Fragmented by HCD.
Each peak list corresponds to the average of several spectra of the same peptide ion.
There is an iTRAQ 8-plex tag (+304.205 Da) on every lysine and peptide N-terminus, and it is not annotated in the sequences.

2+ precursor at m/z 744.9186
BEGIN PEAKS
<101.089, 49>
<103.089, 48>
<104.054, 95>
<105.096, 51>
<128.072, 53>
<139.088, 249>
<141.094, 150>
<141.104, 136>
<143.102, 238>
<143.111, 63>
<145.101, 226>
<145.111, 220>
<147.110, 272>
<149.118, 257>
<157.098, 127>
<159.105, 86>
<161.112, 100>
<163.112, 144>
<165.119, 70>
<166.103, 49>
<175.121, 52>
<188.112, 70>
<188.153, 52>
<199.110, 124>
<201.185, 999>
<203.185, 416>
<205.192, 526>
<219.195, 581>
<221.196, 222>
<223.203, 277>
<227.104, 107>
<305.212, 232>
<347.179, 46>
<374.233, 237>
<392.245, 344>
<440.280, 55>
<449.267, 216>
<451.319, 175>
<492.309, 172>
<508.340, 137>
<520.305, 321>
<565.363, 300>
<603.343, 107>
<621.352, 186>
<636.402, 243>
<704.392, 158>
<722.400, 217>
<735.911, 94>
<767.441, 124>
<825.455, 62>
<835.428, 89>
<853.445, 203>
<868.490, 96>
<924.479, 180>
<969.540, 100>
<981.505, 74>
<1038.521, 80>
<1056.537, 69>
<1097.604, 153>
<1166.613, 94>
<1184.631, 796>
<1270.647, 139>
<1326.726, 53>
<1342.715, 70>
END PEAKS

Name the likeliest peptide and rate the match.
SGATTMAGGK
Match probability: 99%
Alternatives: none in contention

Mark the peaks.
y1 +K (451.319); y2 +G (508.340); y3 +G (565.363); y4 +A (636.402); y5 +M (767.441); y6 +T (868.490); y7 +T (969.540); y9 +GA (1097.604); b1 +S (392.245); b2 +G (449.267); b3 +A (520.305); b4 +T (621.352); b5 +T (722.400); b6 +M (853.445); b7 +A (924.479); b8 +G (981.505); b9 +G (1038.521); b4-H2O (603.343); b5-H2O (704.392); b6-H2O (835.428); a3 (492.309); a6 (825.455); parent-H2O++ (735.911); imm M (104.054); intact tag (305.212)

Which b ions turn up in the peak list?
b1, b2, b3, b4, b5, b6, b7, b8 and b9.

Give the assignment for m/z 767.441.
The peak at m/z 767.441 belongs to y5, i.e. the last 5 residues (MAGGK), charge 1+.